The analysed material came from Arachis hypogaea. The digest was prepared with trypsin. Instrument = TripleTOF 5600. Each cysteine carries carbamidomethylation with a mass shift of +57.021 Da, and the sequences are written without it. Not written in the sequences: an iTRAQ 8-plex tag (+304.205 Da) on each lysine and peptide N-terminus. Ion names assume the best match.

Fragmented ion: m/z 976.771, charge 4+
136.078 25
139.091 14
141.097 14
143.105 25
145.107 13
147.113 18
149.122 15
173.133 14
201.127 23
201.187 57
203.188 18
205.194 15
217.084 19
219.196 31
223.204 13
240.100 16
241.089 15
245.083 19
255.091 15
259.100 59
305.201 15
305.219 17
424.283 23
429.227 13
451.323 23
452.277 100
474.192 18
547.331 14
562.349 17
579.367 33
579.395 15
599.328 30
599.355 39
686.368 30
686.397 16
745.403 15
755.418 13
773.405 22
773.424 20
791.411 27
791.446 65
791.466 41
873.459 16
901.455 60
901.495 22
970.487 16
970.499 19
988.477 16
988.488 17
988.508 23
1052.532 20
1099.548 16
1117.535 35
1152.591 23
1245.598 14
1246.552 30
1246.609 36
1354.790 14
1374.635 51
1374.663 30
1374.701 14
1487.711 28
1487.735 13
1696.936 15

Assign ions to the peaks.
136.078 (imm. Y), 424.283 (a1), 451.323 (y1), 452.277 (b1), 562.349 (y2-NH3), 579.367 (y2), 599.355 (b2), 686.368 (b3), 773.405 (b4), 773.424 (y4-H2O), 791.466 (y4), 901.455 (b5), 970.499 (b6-H2O), 988.508 (b6), 1052.532 (y12 2+), 1099.548 (b7-H2O), 1117.535 (b7), 1152.591 (y14 2+), 1246.609 (b8), 1354.790 (y6), 1374.635 (b9), 1487.735 (b10), 1696.936 (y9)

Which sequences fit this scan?
FFSSQSEEQLISLDEYVENMKPDQK
Assignment confidence: very high, 99%

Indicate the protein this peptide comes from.
Uncharacterized protein (Ahy_B07g088881, A0A444YFP3), residues 522 to 546.

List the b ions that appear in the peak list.
b1, b2, b3, b4, b5, b6, b7, b8, b9 and b10.

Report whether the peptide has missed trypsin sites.
None present.